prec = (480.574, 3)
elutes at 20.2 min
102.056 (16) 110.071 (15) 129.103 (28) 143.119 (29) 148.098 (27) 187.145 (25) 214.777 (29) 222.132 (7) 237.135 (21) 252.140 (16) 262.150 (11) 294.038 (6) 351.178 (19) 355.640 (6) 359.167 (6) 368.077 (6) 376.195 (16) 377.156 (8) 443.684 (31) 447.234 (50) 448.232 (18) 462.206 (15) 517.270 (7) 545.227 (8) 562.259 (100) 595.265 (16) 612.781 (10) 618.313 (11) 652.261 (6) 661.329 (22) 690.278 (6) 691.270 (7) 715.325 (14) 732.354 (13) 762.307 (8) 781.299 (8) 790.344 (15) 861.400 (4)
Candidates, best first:
1. VHNPM[+15.9949]INTNQQK	secure
Modified residues: oxidation on M5 | Chemical formula: C59H98N20O20S | Calculated mass: 1438.6987 Da | Explained intensity: 25% | Cleavages seen: 7 of 11 | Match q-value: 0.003 | Protein: 40S ribosomal protein S17, putative (PF3D7_1242700, Q8I502) | Taxon: Plasmodium falciparum | Observed mass: 1438.700 Da | Order not shown by the fragments: V1-H2, N9-K12
Explained peaks: H immonium 110.07 | y_1-H2O 129.10 | b_2 237.14 | b_3 351.18 | b_4 448.23 | y_4 517.27 | b_5 595.27 | y_5 618.31 | y_6-NH3 715.33 | y_6 732.35

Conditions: The sample comes from Plasmodium falciparum 3D7. Cleaved with trypsin. Measured on Q Exactive HF-X (HCD).